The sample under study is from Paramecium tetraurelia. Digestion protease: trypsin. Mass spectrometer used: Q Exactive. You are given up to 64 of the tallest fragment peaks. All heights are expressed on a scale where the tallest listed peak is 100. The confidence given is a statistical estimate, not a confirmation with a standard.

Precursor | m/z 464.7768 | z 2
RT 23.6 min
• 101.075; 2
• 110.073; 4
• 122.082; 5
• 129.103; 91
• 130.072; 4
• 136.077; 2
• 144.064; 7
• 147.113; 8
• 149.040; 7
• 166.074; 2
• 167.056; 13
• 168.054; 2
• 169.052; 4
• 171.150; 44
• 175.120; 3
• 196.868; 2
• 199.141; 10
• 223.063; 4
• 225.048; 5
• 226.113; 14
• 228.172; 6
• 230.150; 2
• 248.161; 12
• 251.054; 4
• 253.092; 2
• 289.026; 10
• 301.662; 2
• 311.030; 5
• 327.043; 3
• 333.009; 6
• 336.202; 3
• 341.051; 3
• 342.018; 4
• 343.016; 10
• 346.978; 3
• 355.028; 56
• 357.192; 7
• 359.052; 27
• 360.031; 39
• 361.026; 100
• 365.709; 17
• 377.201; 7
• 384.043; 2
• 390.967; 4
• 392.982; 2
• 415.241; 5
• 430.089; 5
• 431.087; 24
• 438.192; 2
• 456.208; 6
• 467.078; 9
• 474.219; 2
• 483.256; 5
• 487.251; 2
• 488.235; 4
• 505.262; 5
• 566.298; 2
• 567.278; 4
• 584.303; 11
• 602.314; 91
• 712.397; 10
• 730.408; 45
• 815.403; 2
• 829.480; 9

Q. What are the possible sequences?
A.
1. VVKPQETK - 99%

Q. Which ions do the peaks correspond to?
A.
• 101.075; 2 unknown
• 110.073; 4 unknown
• 122.082; 5 unknown
• 129.103; 91 y1-H2O
• 130.072; 4 unknown
• 136.077; 2 unknown
• 144.064; 7 unknown
• 147.113; 8 y1
• 149.040; 7 unknown
• 166.074; 2 unknown
• 167.056; 13 unknown
• 168.054; 2 unknown
• 169.052; 4 unknown
• 171.150; 44 a2
• 175.120; 3 unknown
• 196.868; 2 unknown
• 199.141; 10 b2
• 223.063; 4 unknown
• 225.048; 5 unknown
• 226.113; 14 unknown
• 228.172; 6 unknown
• 230.150; 2 y2-H2O
• 248.161; 12 y2
• 251.054; 4 unknown
• 253.092; 2 unknown
• 289.026; 10 unknown
• 301.662; 2 y5²⁺
• 311.030; 5 unknown
• 327.043; 3 unknown
• 333.009; 6 unknown
• 336.202; 3 unknown
• 341.051; 3 unknown
• 342.018; 4 unknown
• 343.016; 10 unknown
• 346.978; 3 unknown
• 355.028; 56 unknown
• 357.192; 7 y6-NH3²⁺
• 359.052; 27 unknown
• 360.031; 39 unknown
• 361.026; 100 unknown
• 365.709; 17 y6²⁺
• 377.201; 7 y3
• 384.043; 2 unknown
• 390.967; 4 unknown
• 392.982; 2 unknown
• 415.241; 5 y7²⁺
• 430.089; 5 unknown
• 431.087; 24 unknown
• 438.192; 2 unknown
• 456.208; 6 PQET internal
• 467.078; 9 unknown
• 474.219; 2 unknown
• 483.256; 5 KPQE internal
• 487.251; 2 y4-H2O
• 488.235; 4 y4-NH3
• 505.262; 5 y4
• 566.298; 2 unknown
• 567.278; 4 unknown
• 584.303; 11 y5-H2O
• 602.314; 91 y5
• 712.397; 10 y6-H2O
• 730.408; 45 y6
• 815.403; 2 unknown
• 829.480; 9 y7

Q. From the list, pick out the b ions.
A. b2.